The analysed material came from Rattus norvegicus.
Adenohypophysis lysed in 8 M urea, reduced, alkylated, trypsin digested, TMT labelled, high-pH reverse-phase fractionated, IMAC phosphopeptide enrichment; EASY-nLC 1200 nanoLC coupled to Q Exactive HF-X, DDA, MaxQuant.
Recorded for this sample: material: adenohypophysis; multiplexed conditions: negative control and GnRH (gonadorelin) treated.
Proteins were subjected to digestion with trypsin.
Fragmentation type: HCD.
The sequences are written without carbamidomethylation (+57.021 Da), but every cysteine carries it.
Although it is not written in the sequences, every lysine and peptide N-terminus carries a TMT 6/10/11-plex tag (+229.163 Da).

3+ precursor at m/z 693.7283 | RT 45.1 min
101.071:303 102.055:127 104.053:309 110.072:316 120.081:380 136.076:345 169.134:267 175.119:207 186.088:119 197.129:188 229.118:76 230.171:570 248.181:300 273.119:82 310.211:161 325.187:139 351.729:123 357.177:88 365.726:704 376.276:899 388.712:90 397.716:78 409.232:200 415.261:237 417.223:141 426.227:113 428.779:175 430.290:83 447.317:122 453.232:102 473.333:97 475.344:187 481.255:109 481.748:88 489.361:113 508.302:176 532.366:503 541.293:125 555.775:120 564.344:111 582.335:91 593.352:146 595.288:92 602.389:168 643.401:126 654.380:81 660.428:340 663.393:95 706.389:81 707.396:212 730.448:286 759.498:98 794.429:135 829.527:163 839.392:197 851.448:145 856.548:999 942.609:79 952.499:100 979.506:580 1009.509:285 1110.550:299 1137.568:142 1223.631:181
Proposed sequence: SLYNSGQMLPVQGVK
ID confidence: 99%
Modified residues: only the fixed ones
Chemical formula: C87[13C]8H157N21[15N]2O26S
Monoisotopic mass: 2078.1600 Da
Observed mass: 2078.163 Da
Stretches of unproven order: S1-L2
Annotation: [(856.548, "y6"), (376.276, "y1"), (979.506, "b7"), (230.171, "whole tag"), (532.366, "y3"), (136.076, "Imm-Y"), (660.428, "y4"), (104.053, "Imm-M"), (101.071, "Imm-Q"), (1110.550, "b8"), (169.134, "PV-CO internal"), (707.396, "b4"), (197.129, "PV internal"), (475.344, "y2"), (1223.631, "b9"), (428.779, "y6^2+"), (310.211, "LPV internal"), (593.352, "b3"), (851.448, "b6"), (325.187, "PVQ internal"), (794.429, "b5"), (643.401, "y4-NH3"), (186.088, "GQ internal"), (759.498, "y5"), (430.290, "b2"), (273.119, "SGQ internal")]